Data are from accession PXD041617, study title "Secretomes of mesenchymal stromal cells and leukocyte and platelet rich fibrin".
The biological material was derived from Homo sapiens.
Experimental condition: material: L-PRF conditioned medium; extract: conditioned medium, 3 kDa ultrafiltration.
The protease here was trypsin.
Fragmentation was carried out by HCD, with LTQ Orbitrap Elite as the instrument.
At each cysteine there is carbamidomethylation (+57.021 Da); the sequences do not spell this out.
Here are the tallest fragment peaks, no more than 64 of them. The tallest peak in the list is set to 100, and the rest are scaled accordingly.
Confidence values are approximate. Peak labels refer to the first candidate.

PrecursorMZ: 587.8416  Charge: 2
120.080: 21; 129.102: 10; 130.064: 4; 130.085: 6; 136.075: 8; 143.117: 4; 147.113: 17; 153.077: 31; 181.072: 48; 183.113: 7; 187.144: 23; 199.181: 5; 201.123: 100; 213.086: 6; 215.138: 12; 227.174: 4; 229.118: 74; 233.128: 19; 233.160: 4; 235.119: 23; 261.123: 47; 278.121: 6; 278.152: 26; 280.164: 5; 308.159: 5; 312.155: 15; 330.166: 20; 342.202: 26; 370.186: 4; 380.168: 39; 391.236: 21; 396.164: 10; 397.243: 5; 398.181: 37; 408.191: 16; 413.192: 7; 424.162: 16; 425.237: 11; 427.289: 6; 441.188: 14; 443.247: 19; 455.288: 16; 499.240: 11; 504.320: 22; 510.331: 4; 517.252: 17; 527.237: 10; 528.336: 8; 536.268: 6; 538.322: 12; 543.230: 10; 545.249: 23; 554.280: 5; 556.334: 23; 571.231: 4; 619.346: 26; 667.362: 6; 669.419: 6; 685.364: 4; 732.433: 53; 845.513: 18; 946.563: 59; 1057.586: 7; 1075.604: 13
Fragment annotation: y1 +K = 147.113; y2 +M = 278.152; y3 +I = 391.236; y4 +L = 504.320; y5 +D = 619.346; y6 +L = 732.433; y7 +L = 845.513; y8 +T = 946.563; y9 +E = 1075.604; b2 +VE = 229.118; b3 +T = 330.166; b4 +L = 443.247; b5 +L = 556.334; y1-H2O = 129.102; y1-NH3 = 130.085; y2-NH3 = 261.123; y9-H2O = 1057.586; b3-H2O = 312.155; b4-H2O = 425.237; b5-H2O = 538.322; a2 = 201.123; a5 = 528.336; TL-CO internal = 187.144; LL-CO internal = 199.181; TL internal = 215.138; LL internal = 227.174; LLD internal = 342.202; LLDL internal = 455.288
Best match: VETLLDLIMK
Match probability: 99%
Elemental formula: C53H95N11O16S
Monoisotopic mass: 1173.6679 Da
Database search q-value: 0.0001
Source protein: Ras-related protein Rab-27B (RAB27B, O00194)
Position in protein: 174-183
Measured neutral mass: 1173.669 Da
Specificity: one end was not made by the enzyme